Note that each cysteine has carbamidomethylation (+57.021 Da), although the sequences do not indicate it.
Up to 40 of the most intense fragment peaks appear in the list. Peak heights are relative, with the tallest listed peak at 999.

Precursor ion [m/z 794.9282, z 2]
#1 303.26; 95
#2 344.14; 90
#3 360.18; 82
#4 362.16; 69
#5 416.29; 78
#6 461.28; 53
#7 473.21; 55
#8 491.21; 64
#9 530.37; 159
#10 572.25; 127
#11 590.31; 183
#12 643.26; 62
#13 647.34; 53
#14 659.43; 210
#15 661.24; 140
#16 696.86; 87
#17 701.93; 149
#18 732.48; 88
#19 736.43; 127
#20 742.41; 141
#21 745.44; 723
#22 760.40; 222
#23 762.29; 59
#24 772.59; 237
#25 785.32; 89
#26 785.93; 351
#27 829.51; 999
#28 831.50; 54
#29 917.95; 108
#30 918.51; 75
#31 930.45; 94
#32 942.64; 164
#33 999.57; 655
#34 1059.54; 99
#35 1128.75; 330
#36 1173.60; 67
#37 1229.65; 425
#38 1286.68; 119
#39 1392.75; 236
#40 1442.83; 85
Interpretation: VPYTEGLGLENIGVK (0.99)
Molecular formula: C72H117N17O23
Calculated monoisotopic mass: 1587.8508 Da
Mass error: -5.6 ppm
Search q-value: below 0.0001
Neutral mass: 1587.842 Da
Residues whose order the peaks leave open: G13-V14
Labelled peaks: 303.26 y3; 416.29 y4; 530.37 y5; 659.43 y6; 772.59 y7; 829.51 y8; 942.64 y9; 999.57 y10; 1128.75 y11; 1229.65 y12; 1392.75 y13; 696.86 y13^2; 745.44 y14^2; 360.18 b3; 461.28 b4; 590.31 b5; 647.34 b6; 760.40 b7; 930.45 b9; 1059.54 b10; 1173.60 b11; 1286.68 b12; 1442.83 b14; 736.43 y14-H2O^2; 572.25 b5-H2O; 742.41 b7-H2O; 785.93 prec-H2O^2

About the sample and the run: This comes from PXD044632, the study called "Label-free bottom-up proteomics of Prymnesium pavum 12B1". Biological source: Prymnesium parvum. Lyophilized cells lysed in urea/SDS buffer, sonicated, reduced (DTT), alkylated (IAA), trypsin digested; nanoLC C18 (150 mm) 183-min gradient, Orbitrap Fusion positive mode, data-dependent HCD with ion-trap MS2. Conditions of this sample: strain: 12B1; material: lyophilized cell pellet; extract: tryptic peptides (urea/SDS lysate). The proteins were cleaved with trypsin. Instrument and fragmentation method: Orbitrap Fusion, CID. Low-resolution MS/MS; allow 0.5 m/z on fragment masses.